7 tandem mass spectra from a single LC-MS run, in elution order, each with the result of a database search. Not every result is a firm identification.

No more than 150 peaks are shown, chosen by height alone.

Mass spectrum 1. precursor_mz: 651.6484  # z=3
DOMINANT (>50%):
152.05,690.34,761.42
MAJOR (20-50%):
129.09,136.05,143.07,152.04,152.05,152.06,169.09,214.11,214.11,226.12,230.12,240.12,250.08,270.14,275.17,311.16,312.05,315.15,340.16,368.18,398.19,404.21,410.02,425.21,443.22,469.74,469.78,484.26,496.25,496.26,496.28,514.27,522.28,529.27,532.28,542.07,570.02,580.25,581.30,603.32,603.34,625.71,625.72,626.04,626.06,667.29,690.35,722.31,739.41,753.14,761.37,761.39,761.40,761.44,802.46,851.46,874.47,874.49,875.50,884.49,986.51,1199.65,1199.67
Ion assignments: 275.17 y3 +AGK; 404.21 y4 +E; 532.28 y5 +Q; 603.32 y6 +A; 690.34 y7 +S; 761.37 y8 +A; 874.47 y9 +L; 214.11 b3 +AAA; 443.22 b6 +TGA; 425.21 b6-H2O; 496.25 b7-H2O
Suggested sequence: AAATGAAAAAGS[Phospho]QLASAQEAGK
ID confidence: 0.70
Could also be: AAAT[Phospho]GAAAAAGSQLASAQEAGK [0.20]
The site of the modification is ambiguous.
Observed mass: 1951.923 Da

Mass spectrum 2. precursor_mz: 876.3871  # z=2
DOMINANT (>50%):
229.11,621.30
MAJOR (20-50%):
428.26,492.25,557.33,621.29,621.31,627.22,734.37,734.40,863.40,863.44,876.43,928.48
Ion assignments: 492.25 y4; 621.30 y5 +E; 734.37 y6 +L; 863.44 y7 +E; 428.26 y4-CH4SO; 627.22 b6-H2O
Suggested sequence: LDEGDDDEELEGM[Oxidation]LR
ID confidence: 0.90
Could also be: nothing close
Backbone bonds with an ion: 4 of 14; Observed mass: 1750.760 Da; Order not shown by the fragments: L1-E8, G12-R15

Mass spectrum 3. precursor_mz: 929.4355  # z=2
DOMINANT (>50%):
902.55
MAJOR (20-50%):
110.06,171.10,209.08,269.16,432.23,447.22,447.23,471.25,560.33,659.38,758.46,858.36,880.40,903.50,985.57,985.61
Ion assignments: 447.23 y4; 560.33 y5 +L; 659.38 y6 +V; 758.46 y7 +V; 858.36 b9-H3PO4
Suggested sequence: TGASDS[Phospho]PLM[Oxidation]GSVVLGNTR
ID confidence: 0.60
Could also be: TGAS[Phospho]DSPLM[Oxidation]GSVVLGNTR [0.15]; TGASDSPLM[Oxidation]GS[Phospho]VVLGNTR [0.10]; T[Phospho]GASDSPLM[Oxidation]GSVVLGNTR [0.05]
The site of the modification is ambiguous.
Observed mass: 1856.856 Da

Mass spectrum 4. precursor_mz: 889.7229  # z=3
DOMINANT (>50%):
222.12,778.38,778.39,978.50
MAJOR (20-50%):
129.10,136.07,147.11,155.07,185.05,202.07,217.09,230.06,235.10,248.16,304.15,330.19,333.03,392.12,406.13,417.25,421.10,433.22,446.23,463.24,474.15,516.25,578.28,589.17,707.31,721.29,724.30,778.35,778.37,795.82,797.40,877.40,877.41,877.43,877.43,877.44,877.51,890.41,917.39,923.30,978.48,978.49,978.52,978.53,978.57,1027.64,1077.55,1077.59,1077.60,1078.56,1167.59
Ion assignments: 463.24 y4; 578.28 y5 +D; 707.31 y6 +E; 778.35 y7 +A; 877.43 y8 +V; 978.48 y9 +T; 1077.55 y10 +V; 474.15 b4; 589.17 b5 +D; 129.10 y1-H2O; 446.23 y4-NH3; 1078.56 y10 iso1
Suggested sequence: NDDEDAKEEM[Oxidation]YSFVTVAEDQSTK
ID confidence: 0.90
Could also be: nothing close
Backbone bonds with an ion: 9 of 22; Observed mass: 2666.147 Da; Order not shown by the fragments: N1-E4, A6-F13, Q20-K23

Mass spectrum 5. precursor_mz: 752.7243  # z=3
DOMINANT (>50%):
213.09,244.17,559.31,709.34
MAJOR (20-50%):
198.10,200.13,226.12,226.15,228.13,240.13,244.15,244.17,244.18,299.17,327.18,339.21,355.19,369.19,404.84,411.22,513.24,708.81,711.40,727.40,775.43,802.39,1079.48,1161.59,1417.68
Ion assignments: 244.17 y2 +PK; 559.31 y5 +SVE; 802.39 y8 +GDA; 228.13 b2 +NI; 299.17 b3 +A; 727.40 b7
Suggested sequence: NIASLDLLPQLM[Oxidation]EGDASVEPK
ID confidence: 0.90
Could also be: nothing close
Backbone bonds with an ion: 6 of 20; Observed mass: 2255.151 Da; Order not shown by the fragments: N1-I2, S4-L7, L8-E13, G14-A16, S17-E19, P20-K21

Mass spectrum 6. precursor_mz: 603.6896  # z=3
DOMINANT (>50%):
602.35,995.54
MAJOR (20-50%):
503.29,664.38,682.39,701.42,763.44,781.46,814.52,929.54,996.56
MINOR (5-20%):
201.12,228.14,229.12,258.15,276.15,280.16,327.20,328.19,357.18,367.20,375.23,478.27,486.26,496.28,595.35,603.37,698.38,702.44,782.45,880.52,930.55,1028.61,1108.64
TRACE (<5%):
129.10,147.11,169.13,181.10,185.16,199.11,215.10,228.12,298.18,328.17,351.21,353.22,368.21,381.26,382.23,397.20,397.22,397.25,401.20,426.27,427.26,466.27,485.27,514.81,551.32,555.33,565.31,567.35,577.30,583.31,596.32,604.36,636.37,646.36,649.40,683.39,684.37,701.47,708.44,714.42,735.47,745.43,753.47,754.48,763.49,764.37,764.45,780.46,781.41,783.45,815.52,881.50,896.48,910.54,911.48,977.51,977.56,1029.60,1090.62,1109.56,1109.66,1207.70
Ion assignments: 276.15 y2 +EK; 375.23 y3 +V; 503.29 y4 +Q; 701.42 y6 +VV; 351.21 y6^2; 814.52 y7 +L; 929.54 y8 +D; 1028.61 y9 +V; 514.81 y9^2; 298.18 b3 +VPT; 496.28 b5 +PT; 595.35 b6 +V; 682.39 b7 +S; 781.46 b8 +V; 880.52 b9 +V; 995.54 b10 +D; 1108.64 b11 +L; 1207.70 b12 +V; 258.15 y2-H2O; 485.27 y4-H2O; 486.26 y4-NH3; 1109.66 y10-H2O; 555.33 y10-H2O^2; 280.16 b3-H2O; 478.27 b5-H2O; 664.38 b7-H2O; 763.44 b8-H2O; 1090.62 b11-H2O; 169.13 a2; 567.35 a6; 181.10 internal PT-H2O; 199.11 internal PT; 215.10 internal VD; 228.14 internal VQ; 327.20 internal VVQ; 328.19 internal VDL; 357.18 internal QVE; 427.26 internal VVDL; 583.31 internal PTPTVS; 683.39 b7 iso1; 764.45 b8-H2O iso1; 815.52 y7 iso1; 930.55 y8 iso1
Suggested sequence: VPTPTVSVVDLVVQVEK
ID confidence: 0.90
Could also be: PVTPTVSVVDLVVQVEK [0.05]
Two adjacent residues could be the other way round.
Backbone bonds with an ion: 12 of 16; Observed mass: 1808.047 Da; Order not shown by the fragments: V1-T3, P4-T5, E16-K17

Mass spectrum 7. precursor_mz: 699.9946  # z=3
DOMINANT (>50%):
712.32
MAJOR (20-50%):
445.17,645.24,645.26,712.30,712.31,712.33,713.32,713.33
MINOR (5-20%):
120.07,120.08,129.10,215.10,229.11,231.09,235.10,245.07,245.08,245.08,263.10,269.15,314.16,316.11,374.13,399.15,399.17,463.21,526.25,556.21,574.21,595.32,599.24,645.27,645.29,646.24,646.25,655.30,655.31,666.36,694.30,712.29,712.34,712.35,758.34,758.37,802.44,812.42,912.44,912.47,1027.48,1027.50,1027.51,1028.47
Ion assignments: 526.25 y4; 655.30 y5 +E; 712.32 y6 +G; 912.44 y8 +SL; 1027.48 y9 +D; 445.17 b4; 574.21 b5 +E; 645.26 b6 +A; 758.34 b7 +I; 556.21 b5-H2O; 694.30 precursor-NH3^3; 120.08 imm(F)
Suggested sequence: [Gln->pyro-Glu]-QAFDEAIAELDSLGEESYK
ID confidence: 0.99
Could also be: nothing close
Backbone bonds with an ion: 9 of 18; Observed mass: 2096.962 Da; Order not shown by the fragments: Q1-D4, A8-L10, S12-L13, E16-K19

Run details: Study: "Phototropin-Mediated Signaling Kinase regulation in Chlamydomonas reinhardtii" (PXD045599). The sample under study is from Chlamydomonas reinhardtii. Cell lysis, methanol-chloroform precipitation, trypsin digestion, C18 cleanup, Fe-IMAC phosphopeptide enrichment, nanoUPLC C18 separation, TripleTOF 5600, label-free. Digestion protease: trypsin. MS/MS acquired on TripleTOF 5600.